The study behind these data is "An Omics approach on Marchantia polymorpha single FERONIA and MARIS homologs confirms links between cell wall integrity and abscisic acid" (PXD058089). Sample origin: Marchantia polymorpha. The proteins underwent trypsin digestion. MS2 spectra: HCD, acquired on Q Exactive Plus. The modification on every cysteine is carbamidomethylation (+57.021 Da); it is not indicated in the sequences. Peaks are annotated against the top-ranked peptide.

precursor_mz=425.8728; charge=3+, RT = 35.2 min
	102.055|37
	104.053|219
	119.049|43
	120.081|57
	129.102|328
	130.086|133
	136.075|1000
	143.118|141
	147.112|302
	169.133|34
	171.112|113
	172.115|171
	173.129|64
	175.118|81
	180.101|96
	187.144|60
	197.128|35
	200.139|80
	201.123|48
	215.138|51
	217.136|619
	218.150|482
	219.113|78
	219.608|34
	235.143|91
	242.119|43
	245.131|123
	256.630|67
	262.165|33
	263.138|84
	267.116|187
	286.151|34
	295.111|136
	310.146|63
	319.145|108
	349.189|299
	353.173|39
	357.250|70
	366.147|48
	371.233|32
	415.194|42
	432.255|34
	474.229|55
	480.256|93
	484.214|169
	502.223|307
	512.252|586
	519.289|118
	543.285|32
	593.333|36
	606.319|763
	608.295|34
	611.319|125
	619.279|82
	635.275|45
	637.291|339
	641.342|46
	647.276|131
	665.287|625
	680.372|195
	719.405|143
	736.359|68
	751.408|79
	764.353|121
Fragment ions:
  147.112 y1
  218.150 y2
  349.189 y3
  512.252 y4
  256.630 y4²⁺
  611.319 y5
  286.151 b2
  415.194 b3
  502.223 b4
  665.287 b5
  764.353 b6
  129.102 y1-H2O
  130.086 y1-NH3
  200.139 y2-H2O
  201.123 y2-NH3
  484.214 b4-H2O
  647.276 b5-H2O
  102.055 a1
  474.229 a4
  637.291 a5
  736.359 a6
  235.143 internal YV-CO
  263.138 internal YV
  267.116 internal YM-CO
  295.111 internal YM
  366.147 internal YMA
  104.053 imm(M)
  136.075 imm(Y)
Potential peptides:
1) ERESYVYMAK | 99%
PTMs: none | Molecular formula: C56H86N14O18S | Mass error: +0.0 ppm | Bond coverage: 8 of 9 | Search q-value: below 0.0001 | From protein: 14-3-3 domain-containing protein (Mp_7g14230, A0AAF6BZG6) | Order not shown by the fragments: E1-R2